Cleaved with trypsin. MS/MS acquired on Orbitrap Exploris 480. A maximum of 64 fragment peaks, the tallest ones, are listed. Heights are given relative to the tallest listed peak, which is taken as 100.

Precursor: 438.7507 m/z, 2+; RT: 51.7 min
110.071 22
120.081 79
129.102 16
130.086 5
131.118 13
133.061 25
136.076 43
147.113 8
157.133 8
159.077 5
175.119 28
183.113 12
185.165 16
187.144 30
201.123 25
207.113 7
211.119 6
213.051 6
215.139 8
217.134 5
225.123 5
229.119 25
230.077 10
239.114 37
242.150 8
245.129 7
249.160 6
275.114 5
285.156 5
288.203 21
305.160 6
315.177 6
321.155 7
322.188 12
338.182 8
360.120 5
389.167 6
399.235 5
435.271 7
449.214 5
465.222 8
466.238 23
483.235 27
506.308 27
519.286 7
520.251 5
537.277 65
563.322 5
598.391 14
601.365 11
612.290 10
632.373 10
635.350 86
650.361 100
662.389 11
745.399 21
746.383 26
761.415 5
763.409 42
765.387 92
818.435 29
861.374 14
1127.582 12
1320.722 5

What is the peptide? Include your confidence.
1) IQEAIFR (confident, 99%)

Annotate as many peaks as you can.
imm(F) at 120.081 | y1 at 175.119 | b2-NH3 at 225.123 | b2 at 242.150 | y2-NH3 at 305.160 | y2 at 322.188 | y3 at 435.271 | y4 at 506.308 | y5 at 635.350 | y6-H2O at 745.399 | y6-NH3 at 746.383 | y6 at 763.409

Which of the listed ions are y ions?
y1, y2, y3, y4, y5 and y6.